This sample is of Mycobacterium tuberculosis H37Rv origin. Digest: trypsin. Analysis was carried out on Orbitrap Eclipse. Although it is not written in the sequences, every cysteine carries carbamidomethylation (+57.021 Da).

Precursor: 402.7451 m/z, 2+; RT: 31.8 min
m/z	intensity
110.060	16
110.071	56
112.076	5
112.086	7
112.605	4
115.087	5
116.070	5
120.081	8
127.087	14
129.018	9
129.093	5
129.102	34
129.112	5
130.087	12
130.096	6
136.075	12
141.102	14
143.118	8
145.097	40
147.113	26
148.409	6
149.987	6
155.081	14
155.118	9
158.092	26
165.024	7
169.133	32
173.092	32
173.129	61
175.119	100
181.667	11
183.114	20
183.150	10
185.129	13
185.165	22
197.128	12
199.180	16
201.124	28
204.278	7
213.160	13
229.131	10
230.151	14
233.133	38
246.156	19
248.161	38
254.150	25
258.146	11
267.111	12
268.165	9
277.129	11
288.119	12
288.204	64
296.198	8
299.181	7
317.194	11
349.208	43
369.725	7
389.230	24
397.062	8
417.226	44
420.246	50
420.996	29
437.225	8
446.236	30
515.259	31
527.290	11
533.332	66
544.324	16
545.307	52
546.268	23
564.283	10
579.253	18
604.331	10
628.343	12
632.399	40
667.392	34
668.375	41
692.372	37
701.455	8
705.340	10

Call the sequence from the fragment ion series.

For the precursor at m/z 402.7451 in charge state 2+, the neutral mass is 803.476 Da.

In the y series, reading runs from the C-terminus and begins at water plus a proton (19.018):
y1 147.113: +128.095 = K
y2 248.161: +101.048 = T
y3 349.208: +101.047 = T
y4 420.246: +71.038 = A
y5 533.332: +113.086 = L/I
y6 632.399: +99.067 = V
Step from the last y ion to MH+: 172.08 = a gap that could be A + T

Sequence with mass gaps: <gap 172.08>VLATTK. I and L are not distinguished.

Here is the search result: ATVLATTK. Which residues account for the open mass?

Gap 172.08 -> AT (172.085)
Its calculated mass is 803.475 Da, and the precursor gives 803.476.

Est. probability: 99%
Fragment ions:
y5 533.332
y4 420.246
y3 349.208
a2 145.097
y6 632.399
y2 248.161
y1-H2O 129.102
b2 173.092
y1 147.113
b3-H2O 254.150
y2-H2O 230.151
b2-H2O 155.081
y1-NH3 130.087